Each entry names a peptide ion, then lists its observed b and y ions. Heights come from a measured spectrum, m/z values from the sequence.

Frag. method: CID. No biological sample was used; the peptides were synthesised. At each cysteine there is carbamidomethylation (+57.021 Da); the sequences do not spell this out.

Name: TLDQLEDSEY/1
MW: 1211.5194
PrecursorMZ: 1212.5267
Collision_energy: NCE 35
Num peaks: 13
398.156 1 y3
458.225 3 b4
513.183 1 y4
571.309 13 b5
642.225 3 y5
700.351 18 b6
755.309 10 y6
815.378 30 b7
883.368 9 y7
902.410 31 b8
998.395 6 y8
1031.453 100 b9
1111.479 1 y9

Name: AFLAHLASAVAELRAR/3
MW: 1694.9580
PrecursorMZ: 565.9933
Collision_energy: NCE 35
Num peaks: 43
175.119 4 y1
219.113 18 b2
246.156 2 y2
258.174 7 y4(2+)
327.192 2 b6(2+)
332.197 15 b3
358.214 3 y6(2+)
402.257 4 y3
403.234 6 b4
406.227 2 b8(2+)
443.267 4 y8(2+)
486.783 13 y9(2+)
491.279 5 b10(2+)
515.341 9 y4
522.301 66 y10(2+)
526.798 8 b11(2+)
540.293 18 b5
578.844 37 y11(2+)
591.319 3 b12(2+)
644.384 4 y5
647.373 70 y12(2+)
647.861 66 b13(2+)
653.377 20 b6
682.891 73 y13(2+)
715.421 6 y6
724.414 6 b7
725.912 9 b14(2+)
739.434 100 y14(2+)
761.430 6 b15(2+)
811.446 3 b8
812.968 4 y15(2+)
814.489 2 y7
882.483 1 b9
885.526 3 y8
972.559 1 y9
981.552 1 b10
1043.596 1 y10
1052.589 1 b11
1156.680 1 y11
1181.631 1 b12
1293.739 1 y12
1294.715 1 b13
1364.776 1 y13

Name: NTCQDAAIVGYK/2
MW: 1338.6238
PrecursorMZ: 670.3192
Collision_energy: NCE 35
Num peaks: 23
216.098 10 b2
310.176 12 y2
361.216 2 y7(2+)
367.198 100 y3
376.129 10 b3
466.266 82 y4
504.187 16 b4
562.774 82 y10(2+)
579.350 32 y5
613.298 59 y11(2+)
619.214 24 b5
650.387 33 y6
690.251 9 b6
721.424 18 y7
761.288 15 b7
836.451 35 y8
874.372 28 b8
964.510 30 y9
973.441 45 b9
1030.462 8 b10
1124.541 38 y10
1193.526 24 b11
1225.588 1 y11

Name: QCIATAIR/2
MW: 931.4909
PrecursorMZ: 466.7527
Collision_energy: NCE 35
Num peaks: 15
175.119 23 y1
266.166 2 y5(2+)
288.203 33 y2
289.096 17 b2
322.708 5 y6(2+)
359.240 100 y3
402.181 11 b3
460.288 79 y4
473.218 2 b4
531.325 86 y5
574.265 1 b5
644.409 41 y6
645.302 17 b6
758.387 3 b7
804.440 1 y7